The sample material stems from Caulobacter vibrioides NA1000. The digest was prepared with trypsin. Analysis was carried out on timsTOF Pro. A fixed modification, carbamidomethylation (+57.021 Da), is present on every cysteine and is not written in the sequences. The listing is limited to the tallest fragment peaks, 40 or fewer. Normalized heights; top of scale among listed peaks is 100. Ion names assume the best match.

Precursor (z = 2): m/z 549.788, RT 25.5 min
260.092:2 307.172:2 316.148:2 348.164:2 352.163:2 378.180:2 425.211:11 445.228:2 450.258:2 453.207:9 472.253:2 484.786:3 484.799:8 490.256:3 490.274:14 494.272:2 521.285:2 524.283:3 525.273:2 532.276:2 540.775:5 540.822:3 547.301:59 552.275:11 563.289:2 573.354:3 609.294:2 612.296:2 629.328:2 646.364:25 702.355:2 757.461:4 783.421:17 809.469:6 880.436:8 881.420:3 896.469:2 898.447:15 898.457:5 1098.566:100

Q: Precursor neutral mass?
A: From (m/z − 1.00728) × 2 we get 1097.561 Da.

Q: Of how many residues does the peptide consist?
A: Residues: 10.

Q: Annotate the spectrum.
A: y(4) at 490.274, y(5) at 547.301, y(6) at 646.364, y(7) at 783.421, y(8) at 898.457, b(3) at 316.148, b(4) at 453.207, b(5) at 552.275, b(6) at 609.294, y(8)-H2O at 880.436, y(8)-NH3 at 881.420, a(4) at 425.211, a(5) at 524.283, precursor-H2O++ at 540.775, precursor at 1098.566

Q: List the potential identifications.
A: SLDHVGPFAR
Confidence in the match: 99%
Other possibilities: -

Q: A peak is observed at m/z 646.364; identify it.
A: The peak at m/z 646.364 comes from y(6), that is, the last 6 residues (VGPFAR), charge 1+.

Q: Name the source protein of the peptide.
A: AtzE family amidohydrolase (CCNA_02696, A0A0H3CAH9), residues 208 to 217.

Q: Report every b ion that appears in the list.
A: b3, b4, b5 and b6.

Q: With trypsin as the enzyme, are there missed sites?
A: None were missed.